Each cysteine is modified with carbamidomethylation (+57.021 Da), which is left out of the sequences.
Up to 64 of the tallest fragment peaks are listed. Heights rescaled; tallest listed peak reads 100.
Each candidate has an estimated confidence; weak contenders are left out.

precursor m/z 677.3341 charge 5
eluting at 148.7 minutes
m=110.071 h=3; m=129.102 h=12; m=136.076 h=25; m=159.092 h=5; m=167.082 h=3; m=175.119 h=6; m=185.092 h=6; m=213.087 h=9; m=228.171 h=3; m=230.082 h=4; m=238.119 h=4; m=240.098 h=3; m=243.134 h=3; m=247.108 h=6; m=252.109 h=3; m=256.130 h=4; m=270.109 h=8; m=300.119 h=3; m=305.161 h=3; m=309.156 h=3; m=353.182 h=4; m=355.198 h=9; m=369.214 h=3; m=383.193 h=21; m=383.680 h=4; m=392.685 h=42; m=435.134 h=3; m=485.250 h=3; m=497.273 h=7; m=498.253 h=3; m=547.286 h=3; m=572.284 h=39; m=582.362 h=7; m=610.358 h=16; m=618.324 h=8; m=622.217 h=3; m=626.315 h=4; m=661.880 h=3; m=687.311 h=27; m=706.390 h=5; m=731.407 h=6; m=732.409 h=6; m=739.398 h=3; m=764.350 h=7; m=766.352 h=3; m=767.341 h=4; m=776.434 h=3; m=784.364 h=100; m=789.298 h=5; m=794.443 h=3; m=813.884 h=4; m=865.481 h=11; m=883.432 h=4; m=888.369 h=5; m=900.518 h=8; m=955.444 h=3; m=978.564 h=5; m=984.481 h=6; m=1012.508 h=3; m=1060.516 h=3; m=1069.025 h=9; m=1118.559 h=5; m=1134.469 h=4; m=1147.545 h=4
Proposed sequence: KVPDGLPSALEQLYMEHNNVYTVPDSYFR
Confidence in the match: 99%
Modifications: none; Precursor mass error: +0.0 ppm; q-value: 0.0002; Protein's organism: Homo sapiens; Neutral mass: 3381.634 Da; Stretches of unproven order: K1-V2, P3-G5, P7-S8, E11-N19, Y27-F28
Identified fragments:
m/z 175.119: y1
m/z 485.250: y3
m/z 572.284: y4
m/z 687.311: y5
m/z 784.364: y6
m/z 392.685: y6++
m/z 883.432: y7
m/z 984.481: y8
m/z 1147.545: y9
m/z 228.171: b2
m/z 497.273: b5
m/z 610.358: b6
m/z 794.443: b8
m/z 865.481: b9
m/z 978.564: b10
m/z 1069.025: b19++
m/z 1118.559: b20++
m/z 305.161: y2-NH3
m/z 766.352: y6-H2O
m/z 767.341: y6-NH3
m/z 383.680: y6-H2O++
m/z 776.434: b8-H2O
m/z 1060.516: b19-NH3++
m/z 582.362: a6
m/z 167.082: internal-PS-H2O
m/z 185.092: internal-PS
m/z 213.087: internal-PD
m/z 238.119: internal-PSA-H2O
m/z 243.134: internal-LE
m/z 252.109: internal-HN
m/z 256.130: internal-PSA
m/z 270.109: internal-PDG
m/z 300.119: internal-PDS
m/z 355.198: internal-GLPS
m/z 369.214: internal-LPSA
m/z 383.193: internal-PDGL
m/z 498.253: internal-PSALE
m/z 626.315: internal-PSALEQ
m/z 110.071: Imm-H
m/z 136.076: Imm-Y

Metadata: Sample species: Homo sapiens. Sample details: material: intervertebral disc; extract: 4M guanidine hydrochloride extract, tryptic peptides; fraction: high pH reversed-phase fraction 2. The peptides result from digestion with trypsin. Run on Orbitrap Fusion Lumos, fragmented with HCD.